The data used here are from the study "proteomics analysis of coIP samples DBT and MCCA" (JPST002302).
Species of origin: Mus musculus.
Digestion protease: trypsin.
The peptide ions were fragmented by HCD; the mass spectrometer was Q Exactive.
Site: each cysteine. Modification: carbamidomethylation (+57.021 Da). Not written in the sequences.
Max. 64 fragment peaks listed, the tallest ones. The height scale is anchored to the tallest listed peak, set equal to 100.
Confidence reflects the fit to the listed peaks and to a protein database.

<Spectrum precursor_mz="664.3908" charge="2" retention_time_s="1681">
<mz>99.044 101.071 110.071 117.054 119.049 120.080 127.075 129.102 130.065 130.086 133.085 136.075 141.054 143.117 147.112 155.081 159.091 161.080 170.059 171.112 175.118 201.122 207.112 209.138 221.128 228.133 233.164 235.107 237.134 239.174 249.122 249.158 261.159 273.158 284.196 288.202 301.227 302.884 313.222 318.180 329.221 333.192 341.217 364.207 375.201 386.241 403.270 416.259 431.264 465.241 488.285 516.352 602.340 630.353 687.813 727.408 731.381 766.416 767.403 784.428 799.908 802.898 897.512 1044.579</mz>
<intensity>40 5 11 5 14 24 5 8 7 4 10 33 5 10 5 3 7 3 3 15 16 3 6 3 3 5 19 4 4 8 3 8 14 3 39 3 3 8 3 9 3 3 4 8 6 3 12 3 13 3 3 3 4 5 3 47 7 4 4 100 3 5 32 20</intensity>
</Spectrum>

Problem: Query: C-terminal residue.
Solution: The residue is arginine (R).

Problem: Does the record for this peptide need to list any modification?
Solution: No modifications to list.

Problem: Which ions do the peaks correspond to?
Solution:
m/z 120.080: Imm-F
m/z 143.117: a2
m/z 155.081: internal GP
m/z 171.112: b2
m/z 175.118: y1
m/z 233.164: internal IF-CO
m/z 261.159: internal IF
m/z 284.196: b3
m/z 288.202: y2
m/z 318.180: internal FIG
m/z 364.207: y7++
m/z 403.270: a4
m/z 431.264: b4
m/z 630.353: y6
m/z 727.408: y7
m/z 766.416: y8-H2O
m/z 767.403: y8-NH3
m/z 784.428: y8
m/z 897.512: y9
m/z 1044.579: y10

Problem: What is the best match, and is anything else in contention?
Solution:
1) GIIFIGPPSSAIR, 99%

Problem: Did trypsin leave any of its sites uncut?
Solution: No site was missed.

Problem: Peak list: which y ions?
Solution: y1, y2, y6, y7, y8, y9 and y10.

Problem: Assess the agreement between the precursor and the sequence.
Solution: The m/z calculates to 664.3903, so the error is +0.8 ppm.

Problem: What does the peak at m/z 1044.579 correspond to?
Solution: Ion y10 is the peak at m/z 1044.579: the last 10 residues (FIGPPSSAIR), charge 1+.